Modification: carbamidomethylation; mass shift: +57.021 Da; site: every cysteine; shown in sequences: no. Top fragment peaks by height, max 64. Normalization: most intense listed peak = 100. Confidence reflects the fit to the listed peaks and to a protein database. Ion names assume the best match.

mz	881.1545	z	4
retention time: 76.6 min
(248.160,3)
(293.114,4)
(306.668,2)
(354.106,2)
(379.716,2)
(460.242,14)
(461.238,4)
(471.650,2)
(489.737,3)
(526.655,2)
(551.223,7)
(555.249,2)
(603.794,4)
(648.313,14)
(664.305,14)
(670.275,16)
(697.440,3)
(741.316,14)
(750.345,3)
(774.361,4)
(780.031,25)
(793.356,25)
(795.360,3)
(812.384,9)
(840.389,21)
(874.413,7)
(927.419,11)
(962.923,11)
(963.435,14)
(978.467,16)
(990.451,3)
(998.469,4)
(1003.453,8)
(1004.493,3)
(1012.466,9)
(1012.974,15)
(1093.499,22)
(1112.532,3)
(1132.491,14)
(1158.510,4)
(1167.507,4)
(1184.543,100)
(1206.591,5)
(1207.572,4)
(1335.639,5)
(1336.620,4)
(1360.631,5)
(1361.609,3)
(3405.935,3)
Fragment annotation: 551.223 [y4], 664.305 [y5], 793.356 [y6], 978.467 [y8], 489.737 [y8++], 1093.499 [y9], 1206.591 [y10], 603.794 [y10++], 1335.639 [y11], 780.031 [y20+++], 1184.543 [b10], 812.384 [b14++], 927.419 [b16++], 962.923 [b17++], 1012.466 [b18++], 1158.510 [b20++], 1167.507 [b10-NH3], 1003.453 [b18-H2O++], 293.114 [int YE], 1012.974 [b18++ M+1]
Proposed peptides:
- RGFGFVEFEDPRDADDAVYELDGKELCSER | 90%
Error: +1.4 ppm | Matched intensity: 63% | Order taken from the database: R1-D10, P11-A14, G23-K24, C27-R30

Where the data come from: Organism: Homo sapiens. Sample details: material: cultured colon cancer cells; method: Q Exactive LC-MS/MS. The peptides come from proteins digested with trypsin. Peptides were fragmented with HCD.